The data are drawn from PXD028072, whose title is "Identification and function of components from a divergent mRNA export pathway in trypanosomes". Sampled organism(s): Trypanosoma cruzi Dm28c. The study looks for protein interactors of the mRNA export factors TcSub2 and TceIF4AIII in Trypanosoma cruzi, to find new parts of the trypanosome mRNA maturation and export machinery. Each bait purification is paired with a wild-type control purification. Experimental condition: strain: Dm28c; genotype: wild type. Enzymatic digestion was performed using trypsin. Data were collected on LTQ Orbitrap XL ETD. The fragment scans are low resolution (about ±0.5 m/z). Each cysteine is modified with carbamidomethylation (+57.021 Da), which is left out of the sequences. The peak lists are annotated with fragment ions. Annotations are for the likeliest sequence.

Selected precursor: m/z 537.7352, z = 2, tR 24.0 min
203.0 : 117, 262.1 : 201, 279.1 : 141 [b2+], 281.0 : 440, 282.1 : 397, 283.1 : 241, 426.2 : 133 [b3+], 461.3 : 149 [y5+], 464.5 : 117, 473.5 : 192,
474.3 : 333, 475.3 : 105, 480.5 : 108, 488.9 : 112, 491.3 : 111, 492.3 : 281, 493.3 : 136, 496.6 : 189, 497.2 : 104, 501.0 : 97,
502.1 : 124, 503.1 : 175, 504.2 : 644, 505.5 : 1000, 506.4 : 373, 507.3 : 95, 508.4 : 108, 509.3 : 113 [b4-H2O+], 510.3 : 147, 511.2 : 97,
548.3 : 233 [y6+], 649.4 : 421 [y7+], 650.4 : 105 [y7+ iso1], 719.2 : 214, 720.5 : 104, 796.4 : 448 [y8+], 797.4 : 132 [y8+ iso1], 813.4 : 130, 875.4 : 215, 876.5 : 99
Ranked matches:
1) MM[+15.9949]M[+15.9949]TSGASVK, probability 50%
2) M[+15.9949]MM[+15.9949]TSGASVK, probability 40%
Species: Trypanosoma cruzi
Precursor neutral mass: 1073.456 Da